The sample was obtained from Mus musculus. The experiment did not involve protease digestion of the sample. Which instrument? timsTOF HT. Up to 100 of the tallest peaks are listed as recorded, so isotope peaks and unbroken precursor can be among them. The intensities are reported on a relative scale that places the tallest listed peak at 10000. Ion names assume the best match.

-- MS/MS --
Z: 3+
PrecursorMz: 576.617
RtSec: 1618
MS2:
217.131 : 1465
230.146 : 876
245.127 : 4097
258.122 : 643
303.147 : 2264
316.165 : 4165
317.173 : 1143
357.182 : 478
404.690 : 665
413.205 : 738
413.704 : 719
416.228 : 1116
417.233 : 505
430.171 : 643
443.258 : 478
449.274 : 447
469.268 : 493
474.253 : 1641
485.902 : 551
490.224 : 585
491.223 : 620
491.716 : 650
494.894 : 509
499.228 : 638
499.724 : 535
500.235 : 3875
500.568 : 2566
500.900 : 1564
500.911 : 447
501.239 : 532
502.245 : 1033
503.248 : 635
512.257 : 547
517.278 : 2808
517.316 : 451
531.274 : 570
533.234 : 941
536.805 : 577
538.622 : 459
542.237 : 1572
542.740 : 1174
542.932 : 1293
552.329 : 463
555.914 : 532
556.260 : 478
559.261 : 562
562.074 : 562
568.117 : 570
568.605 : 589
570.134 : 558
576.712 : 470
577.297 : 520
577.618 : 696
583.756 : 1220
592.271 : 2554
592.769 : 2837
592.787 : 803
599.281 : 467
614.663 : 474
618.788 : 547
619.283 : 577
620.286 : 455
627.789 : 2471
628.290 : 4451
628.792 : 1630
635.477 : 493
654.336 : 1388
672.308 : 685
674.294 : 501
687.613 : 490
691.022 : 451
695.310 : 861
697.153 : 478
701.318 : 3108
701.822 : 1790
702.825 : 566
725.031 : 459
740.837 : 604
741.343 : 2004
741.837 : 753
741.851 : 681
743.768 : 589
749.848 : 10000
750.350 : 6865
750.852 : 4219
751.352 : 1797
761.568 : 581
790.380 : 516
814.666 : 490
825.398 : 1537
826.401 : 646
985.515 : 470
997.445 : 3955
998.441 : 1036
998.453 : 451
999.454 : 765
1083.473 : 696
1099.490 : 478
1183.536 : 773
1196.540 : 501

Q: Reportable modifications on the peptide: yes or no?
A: No, there is none to report.

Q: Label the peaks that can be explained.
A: 217.131 is int PF-CO, 230.146 is b2, 245.127 is int PF, 258.122 is int AW, 303.147 is y2, 316.165 is int PFA, 404.690 is y7-NH3 2+, 413.205 is y7 2+, 413.704 is y7 2+ isotope, 416.228 is y3, 417.233 is y3 isotope, 430.171 is int AWGD, 490.224 is y9-H2O 2+, 499.228 is y9 2+, 500.235 is y13 3+, 500.568 is y13 3+ isotope, 500.900 is y13 3+ 2nd isotope, 501.239 is y13 3+ 3rd isotope, 502.245 is int PFAW, 503.248 is int PFAW isotope, 517.278 is y4, 542.932 is y14 3+, 583.756 is y10-NH3 2+, 592.271 is y10 2+, 592.769 is y10 2+ isotope, 618.788 is y11-H2O 2+, 619.283 is y11-NH3 2+, 627.789 is y11 2+, 654.336 is y5, 674.294 is int PFAWGD, 701.318 is y12 2+, 701.822 is y12 2+ isotope, 740.837 is y13-H2O 2+, 741.343 is y13-NH3 2+, 741.851 is y13-NH3 2+ isotope, 749.848 is y13 2+, 750.350 is y13 2+ isotope, 750.852 is y13 2+ 2nd isotope, 751.352 is y13 2+ 3rd isotope, 825.398 is y7, 826.401 is y7 isotope, 997.445 is y9, 998.441 is y9 isotope, 998.453 is y9 isotope, 1183.536 is y10

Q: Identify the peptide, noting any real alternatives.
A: TKPFAWGDGNHTLFH [very strong]